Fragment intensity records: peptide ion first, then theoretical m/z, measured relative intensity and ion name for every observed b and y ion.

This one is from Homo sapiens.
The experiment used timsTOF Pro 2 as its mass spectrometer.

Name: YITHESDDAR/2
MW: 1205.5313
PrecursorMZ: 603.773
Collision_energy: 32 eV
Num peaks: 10
246.156 95 y2
277.155 85 b2
378.202 100 b3
563.242 20 y5
644.304 71 b5
692.285 16 y6
829.344 69 y7
930.391 41 y8
961.390 38 b8
1032.427 18 b9

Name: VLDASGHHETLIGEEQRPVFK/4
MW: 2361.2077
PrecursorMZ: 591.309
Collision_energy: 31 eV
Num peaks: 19
294.181 100 y2
328.187 26 b3
387.735 58 y6^2+
490.302 28 y4
524.246 17 b10^2+
545.288 48 y9^2+
601.830 26 y10^2+
646.404 48 y5
658.372 22 y11^2+
708.896 31 y12^2+
773.417 26 y13^2+
774.462 23 y6
841.947 57 y14^2+
903.505 36 y7
910.476 32 y15^2+
946.438 22 b9
982.503 44 y17^2+
985.490 32 b18^2+
1018.021 42 y18^2+

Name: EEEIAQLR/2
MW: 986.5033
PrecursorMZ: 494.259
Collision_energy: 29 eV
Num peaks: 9
259.092 12 b2
288.203 9 y2
388.135 11 b3
416.262 37 y3
487.299 100 y4
501.219 28 b4
600.383 52 y5
729.425 78 y6
858.468 20 y7

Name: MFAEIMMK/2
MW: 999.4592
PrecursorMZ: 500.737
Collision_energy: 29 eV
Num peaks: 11
278.153 57 y2
279.116 33 b2
350.153 24 b3
409.194 66 y3
479.196 21 b4
522.278 46 y4
592.280 10 b5
651.320 47 y5
722.358 100 y6
723.320 22 b6
869.426 52 y7